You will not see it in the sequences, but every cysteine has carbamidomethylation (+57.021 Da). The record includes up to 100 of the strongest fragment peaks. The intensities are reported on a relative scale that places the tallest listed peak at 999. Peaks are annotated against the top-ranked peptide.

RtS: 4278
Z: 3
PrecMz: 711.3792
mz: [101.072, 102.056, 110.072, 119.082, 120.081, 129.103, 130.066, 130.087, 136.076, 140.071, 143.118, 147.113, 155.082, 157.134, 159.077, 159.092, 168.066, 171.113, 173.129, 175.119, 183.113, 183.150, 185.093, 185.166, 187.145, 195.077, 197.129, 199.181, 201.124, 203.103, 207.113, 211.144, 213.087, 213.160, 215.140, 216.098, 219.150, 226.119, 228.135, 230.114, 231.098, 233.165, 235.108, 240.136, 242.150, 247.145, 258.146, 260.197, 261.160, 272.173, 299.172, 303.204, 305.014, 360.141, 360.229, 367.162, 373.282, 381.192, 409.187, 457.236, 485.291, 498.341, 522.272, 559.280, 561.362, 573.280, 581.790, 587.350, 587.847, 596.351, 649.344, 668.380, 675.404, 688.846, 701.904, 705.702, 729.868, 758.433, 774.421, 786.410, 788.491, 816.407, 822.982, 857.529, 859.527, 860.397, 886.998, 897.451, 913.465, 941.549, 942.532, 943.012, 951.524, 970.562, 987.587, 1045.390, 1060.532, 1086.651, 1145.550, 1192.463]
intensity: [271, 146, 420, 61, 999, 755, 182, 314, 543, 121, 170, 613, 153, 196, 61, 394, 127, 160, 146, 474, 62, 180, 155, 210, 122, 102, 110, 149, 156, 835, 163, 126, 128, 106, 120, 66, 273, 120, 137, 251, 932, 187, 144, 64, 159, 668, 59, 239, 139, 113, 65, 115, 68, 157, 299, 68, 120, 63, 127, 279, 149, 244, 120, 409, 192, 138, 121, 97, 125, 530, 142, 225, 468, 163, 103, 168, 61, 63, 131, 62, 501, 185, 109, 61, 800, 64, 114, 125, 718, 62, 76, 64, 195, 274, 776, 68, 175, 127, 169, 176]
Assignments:
- 147.113: y1
- 260.197: y2
- 373.282: y3
- 187.145: y3^2+
- 561.362: y5
- 675.404: y6
- 788.491: y7
- 859.527: y8
- 987.587: y9
- 1086.651: y10
- 758.433: y13^2+
- 886.998: y15^2+
- 951.524: y16^2+
- 231.098: b2
- 360.141: b3
- 860.397: b7
- 1145.550: b9
- 573.280: b9^2+
- 129.103: y1-18
- 130.087: y1-17
- 970.562: y9-17
- 485.291: y9-18^2+
- 943.012: y16-17^2+
- 213.087: b2-18
- 203.103: a2
- 705.702: p-17^3+
- 299.172: internal VQA
- 101.072: imm Q
- 102.056: imm E
- 159.092: imm W
Top candidate: TEEEKKDWVQAINSTLLK
How sure: 99%
Other contenders: none
Mods: none | Molecular formula: C94H154N24O32 | Monoisotopic mass: 2131.1161 Da | Precursor mass error: -0.2 ppm | Intensity explained: 42% | Cleavages seen: 13 of 17 | From protein: FYVE, RhoGEF and PH domain-containing protein 1 (FGD1, P98174) | Observed mass: 2131.116 Da | Residues whose order the peaks leave open: T1-E2, E4-K5, K6-D7, S14-T15

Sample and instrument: Organism(s): Homo sapiens. The enzyme used for digestion was trypsin. Frag. method: HCD.